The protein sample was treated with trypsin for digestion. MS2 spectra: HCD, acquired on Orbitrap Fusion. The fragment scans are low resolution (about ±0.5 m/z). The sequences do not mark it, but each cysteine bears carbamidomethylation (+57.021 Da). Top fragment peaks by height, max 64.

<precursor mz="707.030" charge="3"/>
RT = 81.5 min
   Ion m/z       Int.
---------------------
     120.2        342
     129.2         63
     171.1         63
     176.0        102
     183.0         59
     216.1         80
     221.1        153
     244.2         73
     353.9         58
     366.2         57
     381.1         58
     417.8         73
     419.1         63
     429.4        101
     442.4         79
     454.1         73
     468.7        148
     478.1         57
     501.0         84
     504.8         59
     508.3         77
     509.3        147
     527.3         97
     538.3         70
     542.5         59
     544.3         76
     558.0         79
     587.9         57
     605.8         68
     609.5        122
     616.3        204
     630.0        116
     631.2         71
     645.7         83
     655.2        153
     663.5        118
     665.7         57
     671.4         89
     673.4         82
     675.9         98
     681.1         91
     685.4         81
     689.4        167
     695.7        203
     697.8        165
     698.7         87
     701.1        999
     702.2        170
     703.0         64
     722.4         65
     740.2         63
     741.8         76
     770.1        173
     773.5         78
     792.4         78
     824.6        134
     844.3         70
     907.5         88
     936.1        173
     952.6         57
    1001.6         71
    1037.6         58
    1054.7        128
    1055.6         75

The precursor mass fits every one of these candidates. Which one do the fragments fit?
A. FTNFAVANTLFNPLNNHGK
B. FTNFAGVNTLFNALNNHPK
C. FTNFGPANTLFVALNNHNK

B; FTNFAGVNTLFNALNNHPK.

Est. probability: 0.99
Assignments:
imm(F): 120.2
y1-H2O: 129.2
y2: 244.2
y5: 609.5
precursor-H2O+++: 701.1
y6: 722.4
y13++: 741.8
y14++: 770.1
y8: 907.5
y17++: 936.1
b9: 952.6
y9: 1054.7
y9 13C: 1055.6